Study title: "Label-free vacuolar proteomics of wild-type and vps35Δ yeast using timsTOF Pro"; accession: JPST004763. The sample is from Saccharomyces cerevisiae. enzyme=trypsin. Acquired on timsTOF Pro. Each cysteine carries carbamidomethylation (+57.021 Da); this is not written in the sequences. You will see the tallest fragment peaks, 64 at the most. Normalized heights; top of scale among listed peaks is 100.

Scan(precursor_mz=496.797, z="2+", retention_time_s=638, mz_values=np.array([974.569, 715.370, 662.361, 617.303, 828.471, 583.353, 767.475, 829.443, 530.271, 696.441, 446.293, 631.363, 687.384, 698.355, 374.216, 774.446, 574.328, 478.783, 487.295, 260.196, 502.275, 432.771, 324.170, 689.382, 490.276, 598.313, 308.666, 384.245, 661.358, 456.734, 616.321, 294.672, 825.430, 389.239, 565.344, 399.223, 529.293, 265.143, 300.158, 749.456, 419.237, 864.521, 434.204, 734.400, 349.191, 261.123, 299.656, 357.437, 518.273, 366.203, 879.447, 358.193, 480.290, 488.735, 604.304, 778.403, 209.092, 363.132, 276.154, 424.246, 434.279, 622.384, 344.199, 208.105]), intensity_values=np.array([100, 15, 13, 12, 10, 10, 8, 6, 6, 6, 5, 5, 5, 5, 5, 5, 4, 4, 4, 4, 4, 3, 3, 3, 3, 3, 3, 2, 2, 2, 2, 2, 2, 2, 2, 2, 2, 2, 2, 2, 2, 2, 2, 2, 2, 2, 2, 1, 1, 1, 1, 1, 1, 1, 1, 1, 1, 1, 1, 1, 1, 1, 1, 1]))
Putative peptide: QPALHSVLK, 99%
Calculated mass: 991.5815 Da | Share of listed intensity explained: 29% | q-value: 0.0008 | Protein: eIF-2-alpha kinase activator GCN1 (GCN1, P33892) | Taxon: Saccharomyces cerevisiae | Observed mass: 991.579 Da | Order taken from the database: S6-V7, L8-K9
Assigned peaks: 208.11 (b2-18), 209.09 (b2-17), 260.20 (y2), 265.14 (b5-18(2+)), 308.67 (b6-18(2+)), 358.19 (b7-18(2+)), 384.25 (y7(2+)), 419.24 (PALH internal), 432.77 (y8(2+)), 446.29 (y4), 529.29 (b5-18), 530.27 (b5-17), 565.34 (y5-18), 583.35 (y5), 616.32 (b6-18), 617.30 (b6-17), 696.44 (y6), 749.46 (y7-18), 767.48 (y7), 828.47 (b8-18), 829.44 (b8-17), 864.52 (y8)
Likely co-fragmented peptide: NTM[Oxidation]IELEK (2+, m/z 497.25): 276.15 (y2), 363.13 (b3), 389.24 (y3), 631.36 (y5), 778.40 (y6), 879.45 (y7)